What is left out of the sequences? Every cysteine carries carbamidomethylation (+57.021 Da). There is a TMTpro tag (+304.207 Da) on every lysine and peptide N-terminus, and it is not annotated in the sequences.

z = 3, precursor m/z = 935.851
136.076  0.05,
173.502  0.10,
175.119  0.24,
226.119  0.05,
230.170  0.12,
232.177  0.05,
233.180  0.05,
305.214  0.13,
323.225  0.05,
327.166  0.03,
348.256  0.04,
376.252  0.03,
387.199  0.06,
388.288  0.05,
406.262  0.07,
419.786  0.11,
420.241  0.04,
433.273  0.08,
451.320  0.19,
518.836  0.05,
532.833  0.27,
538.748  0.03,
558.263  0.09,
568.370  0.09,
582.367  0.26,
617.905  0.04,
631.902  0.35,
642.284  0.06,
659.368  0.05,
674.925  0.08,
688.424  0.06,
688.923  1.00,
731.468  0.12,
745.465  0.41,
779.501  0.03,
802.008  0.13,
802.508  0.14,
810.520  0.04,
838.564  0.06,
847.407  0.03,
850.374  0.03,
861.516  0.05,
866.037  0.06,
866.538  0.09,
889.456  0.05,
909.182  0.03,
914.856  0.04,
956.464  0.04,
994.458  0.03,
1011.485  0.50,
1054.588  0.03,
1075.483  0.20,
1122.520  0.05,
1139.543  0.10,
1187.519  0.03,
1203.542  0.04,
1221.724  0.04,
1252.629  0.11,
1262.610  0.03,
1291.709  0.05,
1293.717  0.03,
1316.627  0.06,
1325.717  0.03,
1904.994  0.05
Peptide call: TKPEVVNILQPQTTM[Oxidation]NPDR
Estimated confidence: secure, 99%
Monoisotopic mass: 2804.5352 Da | Share of listed intensity explained: 67% | Bonds covered: 12 of 18 | Order not fixed by the main ion series: P3-E4, P11-Q12, T13-N16, P17-D18
Labelled peaks: 688.92 -> b7 2+; 1011.49 -> y9-CH4SO; 745.47 -> b8 2+; 631.90 -> b6 2+; 532.83 -> b4 2+; 582.37 -> b5 2+; 175.12 -> y1; 1075.48 -> y9; 802.51 -> b9 2+ isotope; 802.01 -> b9 2+; 305.21 -> intact tag; 1252.63 -> y11-CH4SO; 419.79 -> b2 2+; 1139.54 -> y10-CH4SO; 866.54 -> b10 2+ isotope; 406.26 -> b1; 866.04 -> b10 2+; 387.20 -> y3; 838.56 -> b2; 1316.63 -> y11; 226.12 -> int. QP; 1203.54 -> y10; 327.17 -> int. PQT; 850.37 -> y7

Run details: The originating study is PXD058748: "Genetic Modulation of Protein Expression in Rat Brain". The sample derives from Rattus norvegicus. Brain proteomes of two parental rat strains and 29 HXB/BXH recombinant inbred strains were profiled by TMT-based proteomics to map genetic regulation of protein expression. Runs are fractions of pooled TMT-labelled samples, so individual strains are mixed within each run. Experimental condition: material: whole brain. The digesting enzyme was trypsin. MS instrument: Orbitrap Fusion | fragmentation: HCD.